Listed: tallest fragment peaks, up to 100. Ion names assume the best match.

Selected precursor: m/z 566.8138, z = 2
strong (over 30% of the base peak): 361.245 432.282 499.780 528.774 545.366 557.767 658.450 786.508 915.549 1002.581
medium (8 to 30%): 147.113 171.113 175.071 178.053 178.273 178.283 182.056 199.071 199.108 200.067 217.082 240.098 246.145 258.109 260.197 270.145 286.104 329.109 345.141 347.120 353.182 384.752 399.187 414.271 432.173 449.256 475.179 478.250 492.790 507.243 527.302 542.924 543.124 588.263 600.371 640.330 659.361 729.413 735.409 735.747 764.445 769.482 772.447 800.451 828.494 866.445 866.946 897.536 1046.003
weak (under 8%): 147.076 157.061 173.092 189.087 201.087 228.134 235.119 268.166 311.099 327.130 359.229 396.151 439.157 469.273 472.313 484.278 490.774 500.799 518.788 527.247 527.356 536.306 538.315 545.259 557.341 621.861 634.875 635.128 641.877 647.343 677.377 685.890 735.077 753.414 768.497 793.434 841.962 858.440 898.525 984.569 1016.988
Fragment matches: {"786.51": "y7", "545.37": "y5", "658.45": "y6", "432.28": "y4", "361.25": "y3", "915.55": "y8", "1002.58": "y9", "769.48": "y7-NH3", "147.11": "y1", "260.20": "y2", "588.26": "b5", "475.18": "b4", "329.11": "b3-H2O", "345.14": "int(SEQ)", "492.79": "y9-H2O^2+", "258.11": "int(EQ)", "217.08": "int(SE)", "200.07": "b2-H2O", "240.10": "int(EQ-H2O)", "347.12": "b3", "897.54": "y8-H2O", "199.07": "int(SE-H2O)", "414.27": "y4-H2O", "384.75": "y7-H2O^2+", "189.09": "int(SE-CO)", "327.13": "int(SEQ-H2O)", "768.50": "y7-H2O", "898.53": "y8-NH3", "984.57": "y9-H2O", "484.28": "int(EQIL)", "527.36": "y5-H2O", "173.09": "int(AT)"}
Assignment: (+43.01)-SSEQILATLK
Conf.: 0.90
Modified residues: carbamylation on the N-terminus
Formula: C48H85N13O18
Precursor error: -0.4 ppm
Bonds covered: 9 of 9
From protein: Pre-mRNA-processing factor 19 (PRPF19, Q9UMS4)
Protein's organism: Homo sapiens
Precursor neutral mass: 1131.613 Da

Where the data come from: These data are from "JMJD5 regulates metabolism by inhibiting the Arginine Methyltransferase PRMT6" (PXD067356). Species listed for the study: Homo sapiens and Mus musculus. Recorded for this sample: genotype: JMJD5 catalytically dead mutant. The protease used was trypsin. Which instrument and fragmentation? Orbitrap Fusion Lumos and HCD.